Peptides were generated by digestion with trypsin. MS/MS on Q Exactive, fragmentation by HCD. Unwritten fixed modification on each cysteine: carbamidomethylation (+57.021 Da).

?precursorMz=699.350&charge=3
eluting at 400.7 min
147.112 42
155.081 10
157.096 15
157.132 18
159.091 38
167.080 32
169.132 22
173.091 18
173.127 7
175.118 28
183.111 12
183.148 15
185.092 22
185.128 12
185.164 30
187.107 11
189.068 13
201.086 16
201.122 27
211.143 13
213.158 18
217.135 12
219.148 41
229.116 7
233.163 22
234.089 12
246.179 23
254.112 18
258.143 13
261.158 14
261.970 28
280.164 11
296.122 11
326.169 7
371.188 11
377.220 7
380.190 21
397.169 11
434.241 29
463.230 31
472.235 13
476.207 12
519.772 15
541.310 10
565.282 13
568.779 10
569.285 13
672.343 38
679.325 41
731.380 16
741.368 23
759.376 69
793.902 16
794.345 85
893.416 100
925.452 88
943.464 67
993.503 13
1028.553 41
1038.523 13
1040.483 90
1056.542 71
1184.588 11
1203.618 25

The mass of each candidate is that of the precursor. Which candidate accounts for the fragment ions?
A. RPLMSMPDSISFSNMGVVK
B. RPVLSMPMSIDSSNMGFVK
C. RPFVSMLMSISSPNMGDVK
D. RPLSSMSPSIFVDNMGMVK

Answer D: RPLSSMSPSIFVDNMGMVK. Matches (b and y ions) = 3 for A, 2 for B, 3 for C and 17 for D.

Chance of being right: 0.99
Ions assigned: 147.112: y1 | 246.179: y2 | 377.220: y3 | 434.241: y4 | 565.282: y5 | 679.325: y6 | 794.345: y7 | 893.416: y8 | 1040.483: y9 | 541.310: b5 | 672.343: b6 | 759.376: b7 | 380.190: b7²⁺ | 943.464: b9 | 472.235: b9²⁺ | 1056.542: b10 | 1203.618: b11 | 568.779: y10-NH3²⁺ | 175.118: b3-H2O²⁺ | 741.368: b7-H2O | 371.188: b7-H2O²⁺ | 925.452: b9-H2O | 463.230: b9-H2O²⁺ | 1038.523: b10-H2O | 519.772: b10-H2O²⁺ | 731.380: a7 | 1028.553: a10 | 157.096: int(SP-CO) | 167.080: int(SP-H2O) | 173.127: int(LS-CO) | 183.111: int(LS-H2O) | 183.148: int(PL-CO) | 185.092: int(SP) | 189.068: int(MG) | 201.122: int(LS) | 211.143: int(PL) | 233.163: int(IF-CO) | 261.158: int(IF) | 569.285: y10-NH3²⁺+i